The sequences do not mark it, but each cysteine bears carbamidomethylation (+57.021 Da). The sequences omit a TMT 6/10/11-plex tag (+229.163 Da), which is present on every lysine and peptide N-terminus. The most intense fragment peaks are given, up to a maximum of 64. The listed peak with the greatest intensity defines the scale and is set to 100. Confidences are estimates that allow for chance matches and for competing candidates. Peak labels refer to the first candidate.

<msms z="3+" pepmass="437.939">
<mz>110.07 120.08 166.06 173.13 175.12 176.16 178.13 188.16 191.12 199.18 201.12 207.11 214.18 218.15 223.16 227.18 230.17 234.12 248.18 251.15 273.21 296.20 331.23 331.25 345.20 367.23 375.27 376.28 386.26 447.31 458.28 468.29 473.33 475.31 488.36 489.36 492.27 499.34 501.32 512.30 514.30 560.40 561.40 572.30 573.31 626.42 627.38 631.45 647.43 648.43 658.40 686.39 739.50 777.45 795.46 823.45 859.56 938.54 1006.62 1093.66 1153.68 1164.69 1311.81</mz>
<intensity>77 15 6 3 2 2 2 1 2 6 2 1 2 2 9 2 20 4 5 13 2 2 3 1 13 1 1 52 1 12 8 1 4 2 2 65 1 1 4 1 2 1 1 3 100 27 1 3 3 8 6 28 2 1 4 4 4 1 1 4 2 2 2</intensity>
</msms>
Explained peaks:
ion	m/z
b3	573.31
H immonium	110.07
y2	489.36
y1	376.28
b4	686.39
y3	626.42
whole tag	230.17
internal LH	251.15
b1	345.20
internal LH-CO	223.16
b2	458.28
a4	658.40
b5	823.45
a5	795.46
y4	739.50
y6-H2O^2+	475.31
parent	1311.81
Interpretation: DLDLHLK
Confidence in the match: 99%
Modifications: only the fixed ones; Molecular formula: C54[13C]8H104N12[15N]2O16; Share of listed intensity explained: 76%; Measured neutral mass: 1310.795 Da; Peptide ends: one end was not made by the enzyme

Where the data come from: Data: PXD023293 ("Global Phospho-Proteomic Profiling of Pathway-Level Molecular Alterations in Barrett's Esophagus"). Origin (species): Homo sapiens. Conditions of this sample: material: esophageal biopsy; multiplexed: Barrett's esophagus, paired adjacent normal and non-Barrett's control biopsies. Peptides were produced with trypsin as the protease. For these measurements the instrument was Q Exactive HF-X. Fragment m/z values are singly charged equivalents where a charge could be assigned, and as recorded otherwise.